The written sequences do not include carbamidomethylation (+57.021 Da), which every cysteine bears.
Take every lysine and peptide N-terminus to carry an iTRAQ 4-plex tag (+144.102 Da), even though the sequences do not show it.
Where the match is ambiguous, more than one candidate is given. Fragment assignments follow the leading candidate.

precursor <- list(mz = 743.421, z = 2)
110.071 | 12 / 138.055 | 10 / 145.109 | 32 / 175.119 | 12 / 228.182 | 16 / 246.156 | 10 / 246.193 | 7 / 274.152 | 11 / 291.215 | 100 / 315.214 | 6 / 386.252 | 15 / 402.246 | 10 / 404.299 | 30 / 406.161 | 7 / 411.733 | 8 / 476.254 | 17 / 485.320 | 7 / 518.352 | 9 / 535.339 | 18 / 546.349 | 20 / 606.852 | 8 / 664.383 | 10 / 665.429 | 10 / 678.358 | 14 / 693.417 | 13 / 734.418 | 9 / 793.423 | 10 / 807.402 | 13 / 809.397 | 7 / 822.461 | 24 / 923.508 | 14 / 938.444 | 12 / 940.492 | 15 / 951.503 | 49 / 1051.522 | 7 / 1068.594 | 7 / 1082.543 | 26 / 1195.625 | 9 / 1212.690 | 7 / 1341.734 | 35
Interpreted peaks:
- y1 +K, 291.22
- y2 +I, 404.30
- y3 +M, 535.34
- y4 +E, 664.38
- y5 +E, 793.42
- y6 +F, 940.49
- y7 +K, 1212.69
- y7^2, 606.85
- b1 +E, 274.15
- b2 +K, 546.35
- b3 +F, 693.42
- b4 +E, 822.46
- b4^2, 411.73
- b5 +E, 951.50
- b5^2, 476.25
- b6 +M, 1082.54
- b7 +I, 1195.63
- a1, 246.16
- a2, 518.35
- a3, 665.43
- a5, 923.51
- precursor-18^2, 734.42
- int. FEE, 406.16
- int. KFEE, 678.36
- tag ion, 145.11
Peptide: EKFEEMIK (very strong)
Elemental formula: C59[13C]9H112N13[15N]3O18S | Calculated monoisotopic mass: 1484.8274 Da | Intensity explained: 73% | Order taken from the database: none

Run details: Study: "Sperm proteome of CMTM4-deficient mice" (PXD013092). Sampled organism(s): Mus musculus. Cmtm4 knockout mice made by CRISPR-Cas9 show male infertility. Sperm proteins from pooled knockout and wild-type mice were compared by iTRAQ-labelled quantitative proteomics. Recorded for this sample: material: sperm; itraq mix: Cmtm4 knockout and wild type. Enzymatic digestion was performed using trypsin. Acquisition instrument: Q Exactive.